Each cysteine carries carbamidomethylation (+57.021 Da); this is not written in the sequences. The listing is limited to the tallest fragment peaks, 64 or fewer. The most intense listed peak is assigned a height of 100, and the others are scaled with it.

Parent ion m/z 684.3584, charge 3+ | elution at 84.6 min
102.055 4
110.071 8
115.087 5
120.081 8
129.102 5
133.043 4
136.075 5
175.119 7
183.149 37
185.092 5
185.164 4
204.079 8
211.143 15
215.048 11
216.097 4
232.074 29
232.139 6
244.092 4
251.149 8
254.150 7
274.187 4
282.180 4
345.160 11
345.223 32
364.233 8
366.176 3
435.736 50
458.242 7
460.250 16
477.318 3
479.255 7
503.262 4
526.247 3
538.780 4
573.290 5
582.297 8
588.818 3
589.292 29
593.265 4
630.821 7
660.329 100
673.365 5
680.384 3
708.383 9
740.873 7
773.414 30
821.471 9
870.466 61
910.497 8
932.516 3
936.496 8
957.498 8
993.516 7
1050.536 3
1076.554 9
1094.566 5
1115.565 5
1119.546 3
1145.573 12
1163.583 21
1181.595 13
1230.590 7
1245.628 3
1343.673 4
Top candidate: ACLLLHLDGTSPIAEDIGR
How sure: very high
Formula: C88H147N25O29S
Error: +0.8 ppm
Matched intensity: 86%
Backbone bonds with an ion: 17 of 18
Protein: mitochondrial processing peptidase (AXG93_3873s1270, A0A176VI01)
Residues: 409-427
Protein's organism: Marchantia polymorpha
Fragment annotation: y1 +R 175.119, y2 +G 232.139, y3 +I 345.223, y4 +D 460.250, y5 +E 589.292, y6 +A 660.329, y7 +I 773.414, y8 +P 870.466, y8²⁺ 435.736, y9 +S 957.498, y9²⁺ 479.255, y11 +GT 1115.565, y12 +D 1230.590, y13 +L 1343.673, y14²⁺ +H 740.873, y17²⁺ +LLL 910.497, b2 +AC 232.074, b3 +L 345.160, b4 +L 458.242, b6 +LH 708.383, b7 +L 821.471, b8 +D 936.496, b9 +G 993.516, b10 +T 1094.566, b11 +S 1181.595, b10-H2O 1076.554, b10-H2O²⁺ 538.780, b11-H2O 1163.583, b11-H2O²⁺ 582.297, b12-H2O²⁺ 630.821, a2 204.079, internal PI-CO 183.149, internal SP 185.092, internal PI 211.143, internal LH 251.149, internal PIA 282.180, internal LLH 364.233, internal HLD 366.176, internal LLLH 477.318, internal PIAED 526.247, E immonium 102.055, H immonium 110.071, C(cam) immonium 133.043

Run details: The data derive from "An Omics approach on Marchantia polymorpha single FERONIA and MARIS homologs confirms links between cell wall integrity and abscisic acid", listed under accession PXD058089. The sample was taken from Marchantia polymorpha. Sample details: run type: fraction series; material: thallus with rhizoids; pooled conditions: Tak-1, Tak-2, Mpfer-1, Mpmri-1; extract: strong cation exchange fractionation; fraction: SCX fraction 8. Digestion was done with trypsin. Instrument = Q Exactive Plus; fragmentation = HCD.